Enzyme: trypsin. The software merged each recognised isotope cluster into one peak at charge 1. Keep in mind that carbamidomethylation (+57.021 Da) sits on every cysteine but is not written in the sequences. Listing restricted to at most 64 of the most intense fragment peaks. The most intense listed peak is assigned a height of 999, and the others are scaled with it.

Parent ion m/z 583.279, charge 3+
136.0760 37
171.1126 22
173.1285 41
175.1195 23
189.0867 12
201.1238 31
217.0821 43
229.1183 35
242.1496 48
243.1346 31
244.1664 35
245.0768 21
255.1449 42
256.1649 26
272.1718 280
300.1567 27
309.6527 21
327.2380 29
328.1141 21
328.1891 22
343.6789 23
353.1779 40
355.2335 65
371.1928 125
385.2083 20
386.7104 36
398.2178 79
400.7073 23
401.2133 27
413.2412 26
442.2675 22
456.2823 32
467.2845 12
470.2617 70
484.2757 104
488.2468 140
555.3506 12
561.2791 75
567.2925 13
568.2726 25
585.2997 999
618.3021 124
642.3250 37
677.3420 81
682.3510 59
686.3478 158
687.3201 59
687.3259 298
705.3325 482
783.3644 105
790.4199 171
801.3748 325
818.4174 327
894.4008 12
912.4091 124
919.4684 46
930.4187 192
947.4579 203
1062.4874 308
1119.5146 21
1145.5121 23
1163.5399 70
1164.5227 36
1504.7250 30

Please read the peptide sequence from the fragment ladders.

In neutral form, the 3+ precursor at m/z 583.279 has a mass of 1746.815 Da.

y ions, from the C-terminus, starting at water plus a proton (19.018):
y1 175.1195: +156.1017 = R
y2 272.1718: +97.0523 = P
y3 401.2133: +129.0415 = E
y4 488.2468: +87.0335 = S
y5 585.2997: +97.0529 = P
y6 686.3478: +101.0481 = T
y7 801.3748: +115.0270 = D
y8 930.4187: +129.0439 = E
Delta mass, final y ion to intact peptide (MH+): 817.40 = an unassigned stretch

b ions in order from the N-terminus, measured from a proton (1.007):
b(n) 398.2178: +397.2105 = an unassigned stretch
b(n) 561.2791: +163.0613 = Y
b(n) 618.3021: +57.0230 = G
b(n) 705.3325: +87.0304 = S
b(n) 818.4174: +113.0849 = L/I
b(n) 947.4579: +129.0405 = E
b(n) 1062.4874: +115.0295 = D
b(n) 1163.5399: +101.0525 = T

So far the sequence reads [397.2105]YGSLEDTPSEPR, with masses in place of the unread parts. L stands for leucine or isoleucine, which have the same mass.

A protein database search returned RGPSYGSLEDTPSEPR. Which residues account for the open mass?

397.2105 Da is RGPS, whose residues add up to 397.207.
The whole peptide comes to 1746.817 Da, against 1746.815 measured.

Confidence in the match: very strong
Assigned peaks: 585.30 (y5), 705.33 (b7), 818.42 (b8), 801.37 (y7), 1062.49 (b10), 272.17 (y2), 947.46 (b9), 930.42 (y8), 790.42 (a8), 686.35 (y6), 488.25 (y4), 618.30 (b6), 912.41 (y8-H2O), 783.36 (y7-H2O), 677.34 (a7), 398.22 (b4), 561.28 (b5), 1163.54 (b11), 687.32 (b7-H2O), 919.47 (a9), 217.08 (DT internal), 255.14 (y2-NH3), 173.13 (SL-CO internal), 136.08 (immonium Y), 201.12 (SL internal), 243.13 (LE internal), 401.21 (y3), 568.27 (y5-NH3), 400.71 (b8-H2O++), 343.68 (y6++), 175.12 (y1), 309.65 (b6++), 245.08 (ED internal), 567.29 (y5-H2O), 189.09 (DT-CO internal)